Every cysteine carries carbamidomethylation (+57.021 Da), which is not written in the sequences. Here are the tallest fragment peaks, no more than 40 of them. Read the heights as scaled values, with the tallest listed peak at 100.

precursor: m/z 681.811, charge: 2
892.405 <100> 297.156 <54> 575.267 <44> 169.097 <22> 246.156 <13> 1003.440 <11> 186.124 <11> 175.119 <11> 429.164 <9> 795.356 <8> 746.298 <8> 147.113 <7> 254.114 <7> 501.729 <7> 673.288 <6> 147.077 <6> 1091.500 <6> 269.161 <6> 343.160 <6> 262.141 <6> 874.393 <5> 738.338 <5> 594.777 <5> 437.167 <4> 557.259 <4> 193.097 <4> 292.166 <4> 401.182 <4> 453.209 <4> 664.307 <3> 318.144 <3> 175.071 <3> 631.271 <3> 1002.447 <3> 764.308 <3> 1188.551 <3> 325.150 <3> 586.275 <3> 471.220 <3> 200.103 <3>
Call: SSPAQPGYPSEDK (0.99)
Mods: none
Calculated mass: 1361.6099 Da
Protein match: Mitochondrial genome maintenance exonuclease 1 (101746665, A0A8R1WLC6)
Position in protein: 143-155
Species: Bombyx mori
Precursor neutral mass: 1361.607 Da
Stretches of unproven order: P9-E11
Identified fragments: 147.077 is a2, 147.113 is y1, 169.097 is PA internal, 175.071 is b2, 200.103 is AQ internal, 254.114 is b3-H2O, 262.141 is y2, 297.156 is PAQ internal, 318.144 is PGY internal, 325.150 is b4-H2O, 343.160 is b4, 429.164 is PSED internal, 453.209 is b5-H2O, 471.220 is b5, 501.729 is y9-H2O²⁺, 557.259 is y5-H2O, 575.267 is y5, 594.777 is y11²⁺, 631.271 is PGYPSE internal, 738.338 is y6, 795.356 is y7, 874.393 is y8-H2O, 892.405 is y8, 1002.447 is y9-H2O, 1003.440 is y9-NH3, 1091.500 is y10, 1188.551 is y11

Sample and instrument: The analysed material came from Bombyx mori. Experimental condition: material: whole animal; time: egg, freshly laid (white); stage: egg. Proteins were digested with trypsin. Instrument: Orbitrap Exploris 480 (fragmentation by HCD).